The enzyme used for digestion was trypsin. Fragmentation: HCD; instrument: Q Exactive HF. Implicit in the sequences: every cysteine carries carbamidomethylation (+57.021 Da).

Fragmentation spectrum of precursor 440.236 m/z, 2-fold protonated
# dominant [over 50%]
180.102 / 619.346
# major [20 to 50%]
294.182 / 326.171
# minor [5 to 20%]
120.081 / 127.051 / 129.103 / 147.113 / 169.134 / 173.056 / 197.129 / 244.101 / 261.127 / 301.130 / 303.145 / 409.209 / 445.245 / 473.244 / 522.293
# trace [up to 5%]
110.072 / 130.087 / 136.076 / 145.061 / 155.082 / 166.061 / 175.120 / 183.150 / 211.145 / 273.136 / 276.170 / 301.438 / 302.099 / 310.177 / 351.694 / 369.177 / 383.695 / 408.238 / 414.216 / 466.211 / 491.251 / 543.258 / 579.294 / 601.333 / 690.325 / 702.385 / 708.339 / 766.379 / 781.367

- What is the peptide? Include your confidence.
  LM[Oxidation]PLDFK (very high)

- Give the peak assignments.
  imm. F (120.081); y1-H2O (129.103); y1-NH3 (130.087); y1 (147.113); b2-CH4SO (197.129); b2 (261.127); y2-H2O (276.170); y2 (294.182); y5++ (310.177); PLD internal (326.171); y6-CH4SO++ (351.694); y6++ (383.695); parent-CH4SO++ (408.238); y3 (409.209); y4 (522.293); y5-H2O (601.333); y5 (619.346); y6-CH4SO (702.385); y6 (766.379)

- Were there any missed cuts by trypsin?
  Count: 0.

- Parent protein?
  Antithrombin-III (serpinc1, Q8AYE3), residues 185 to 191.

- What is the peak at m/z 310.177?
  The peak at m/z 310.177 comes from y5++, that is, the last 5 residues (PLDFK), charge 2+.